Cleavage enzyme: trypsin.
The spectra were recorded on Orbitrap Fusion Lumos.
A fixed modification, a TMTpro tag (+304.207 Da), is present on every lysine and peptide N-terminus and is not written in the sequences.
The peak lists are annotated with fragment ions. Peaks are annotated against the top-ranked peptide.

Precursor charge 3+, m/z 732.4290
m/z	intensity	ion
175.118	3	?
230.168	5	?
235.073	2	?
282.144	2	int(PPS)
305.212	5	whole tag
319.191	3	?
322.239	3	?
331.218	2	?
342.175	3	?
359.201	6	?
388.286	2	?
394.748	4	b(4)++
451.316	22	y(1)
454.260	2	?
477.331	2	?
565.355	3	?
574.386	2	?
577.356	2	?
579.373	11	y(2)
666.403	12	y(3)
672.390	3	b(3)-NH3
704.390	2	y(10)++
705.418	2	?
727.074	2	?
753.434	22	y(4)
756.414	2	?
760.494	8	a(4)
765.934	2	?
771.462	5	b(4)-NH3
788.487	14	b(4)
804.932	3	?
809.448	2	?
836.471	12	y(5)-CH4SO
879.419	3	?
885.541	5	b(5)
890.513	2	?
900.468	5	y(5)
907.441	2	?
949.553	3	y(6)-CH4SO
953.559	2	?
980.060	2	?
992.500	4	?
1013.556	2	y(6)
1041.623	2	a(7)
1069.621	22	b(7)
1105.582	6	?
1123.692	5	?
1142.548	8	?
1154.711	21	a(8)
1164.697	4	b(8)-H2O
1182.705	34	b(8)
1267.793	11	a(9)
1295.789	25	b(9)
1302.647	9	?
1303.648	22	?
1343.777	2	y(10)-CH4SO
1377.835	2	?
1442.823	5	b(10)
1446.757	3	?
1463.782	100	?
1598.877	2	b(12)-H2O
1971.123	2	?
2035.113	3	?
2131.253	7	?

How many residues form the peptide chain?
Its length is 14 residues.

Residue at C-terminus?
The residue is lysine (K).

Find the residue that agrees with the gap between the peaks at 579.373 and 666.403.
A residue mass of 87.032, that of serine (S), matches the observed gap of 87.030.

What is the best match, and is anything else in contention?
- REVVPPSIIM[Oxidation]SSQK, 0.99

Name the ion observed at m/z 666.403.
mz=666.403; ion=y(3); description=the last 3 residues (SQK), charge 1+

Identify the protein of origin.
NADH dehydrogenase [ubiquinone] 1 alpha subcomplex subunit 7 (Ndufa7, Q9Z1P6), residues 61 to 74.